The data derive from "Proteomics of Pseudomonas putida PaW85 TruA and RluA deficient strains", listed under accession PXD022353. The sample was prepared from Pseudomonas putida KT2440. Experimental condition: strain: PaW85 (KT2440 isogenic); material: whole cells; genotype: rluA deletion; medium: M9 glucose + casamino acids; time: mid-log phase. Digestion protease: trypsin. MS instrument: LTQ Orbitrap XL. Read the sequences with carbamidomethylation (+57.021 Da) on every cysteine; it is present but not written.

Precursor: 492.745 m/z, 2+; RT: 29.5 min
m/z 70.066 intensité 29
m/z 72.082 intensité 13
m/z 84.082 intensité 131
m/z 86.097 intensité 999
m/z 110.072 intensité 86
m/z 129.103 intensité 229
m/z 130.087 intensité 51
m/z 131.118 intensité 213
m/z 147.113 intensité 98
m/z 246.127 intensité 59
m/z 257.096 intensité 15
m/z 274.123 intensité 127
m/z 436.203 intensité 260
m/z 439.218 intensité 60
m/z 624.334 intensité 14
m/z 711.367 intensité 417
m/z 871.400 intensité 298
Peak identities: y1 +K 147.113, y3 +YE 439.218, y5 +GK 624.334, y6 +S 711.367, y7 +C 871.400, y7++ 436.203, b2 +IC 274.123, y1-H2O 129.103, y1-NH3 130.087, a2 246.127, Imm-K-NH3 84.082, Imm-L/I 86.097
Sequences that fit:
- ICSGKYEK [secure]
Modified residues: only the fixed ones | Share of listed intensity explained: 89% | Backbone bonds with an ion: 5 of 7 | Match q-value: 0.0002 | Protein's organism: Pseudomonas putida | Measured neutral mass: 983.475 Da